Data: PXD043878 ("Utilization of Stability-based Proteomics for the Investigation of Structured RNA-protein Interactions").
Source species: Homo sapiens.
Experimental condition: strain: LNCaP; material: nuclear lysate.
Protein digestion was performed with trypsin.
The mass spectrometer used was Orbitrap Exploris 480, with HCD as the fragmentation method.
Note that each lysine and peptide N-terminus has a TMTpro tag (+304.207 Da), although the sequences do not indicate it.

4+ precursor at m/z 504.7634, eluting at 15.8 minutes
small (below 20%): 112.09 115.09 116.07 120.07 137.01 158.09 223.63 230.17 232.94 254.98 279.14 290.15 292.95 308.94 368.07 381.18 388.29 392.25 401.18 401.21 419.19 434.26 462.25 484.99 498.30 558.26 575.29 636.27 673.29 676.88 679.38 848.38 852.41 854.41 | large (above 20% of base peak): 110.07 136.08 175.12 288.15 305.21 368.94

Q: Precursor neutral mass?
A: 2015.024 Da, where the mass equals 4 times (m/z − 1.00728).

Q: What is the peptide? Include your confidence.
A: EKEMEADERDR
P(correct): 99%

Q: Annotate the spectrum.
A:
- 112.09: Imm-R-NH3
- 158.09: y1-NH3
- 175.12: y1
- 223.63: y3 2+
- 279.14: y4-H2O 2+
- 288.15: y4 2+
- 290.15: y2
- 305.21: tag ion
- 381.18: y6 2+
- 401.18: internal DER
- 434.26: b1
- 498.30: b3 2+
- 558.26: y4-NH3
- 575.29: y4
- 673.29: y5-NH3

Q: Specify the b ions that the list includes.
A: b1 and b3.

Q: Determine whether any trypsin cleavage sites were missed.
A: 2: after K2 and R9.

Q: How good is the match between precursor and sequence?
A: The error is +0.3 ppm relative to the theoretical m/z of 504.7633.